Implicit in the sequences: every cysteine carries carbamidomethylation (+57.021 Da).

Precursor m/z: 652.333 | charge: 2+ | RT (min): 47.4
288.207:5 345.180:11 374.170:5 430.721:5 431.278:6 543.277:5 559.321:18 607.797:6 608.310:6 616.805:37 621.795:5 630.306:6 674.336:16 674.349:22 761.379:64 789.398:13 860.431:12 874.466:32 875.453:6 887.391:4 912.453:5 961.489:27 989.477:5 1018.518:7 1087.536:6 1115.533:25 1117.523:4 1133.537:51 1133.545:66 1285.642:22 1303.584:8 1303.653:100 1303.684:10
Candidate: AVDGSLSDEAALR (firm)
PTMs: none
Molecular formula: C53H90N16O22
Monoisotopic mass: 1302.6416 Da
Matched intensity: 69%
Bonds covered: 9 of 12
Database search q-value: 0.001
Peptide ends: one end was not made by the enzyme
Assignments:
* 1303.653 = prec
* 1133.545 = y11
* 761.379 = y7
* 616.805 = y12²⁺
* 874.466 = y8
* 961.489 = y9
* 1115.533 = y11-H2O
* 674.349 = y6
* 559.321 = y5
* 345.180 = int GSLS
* 1018.518 = y10
* 630.306 = b7
* 288.207 = y2
* 543.277 = b6

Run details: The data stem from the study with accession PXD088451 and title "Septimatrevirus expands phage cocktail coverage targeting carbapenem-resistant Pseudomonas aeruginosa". Septimatrevirus and Pbunavirus phages were isolated and characterized for host range against carbapenem-resistant Pseudomonas aeruginosa, cytotoxicity and cocktail stability. Proteomics was used to characterize a purified phage preparation (virion proteins); a single run is deposited. Digestion: trypsin. Analysis was carried out on timsTOF HT.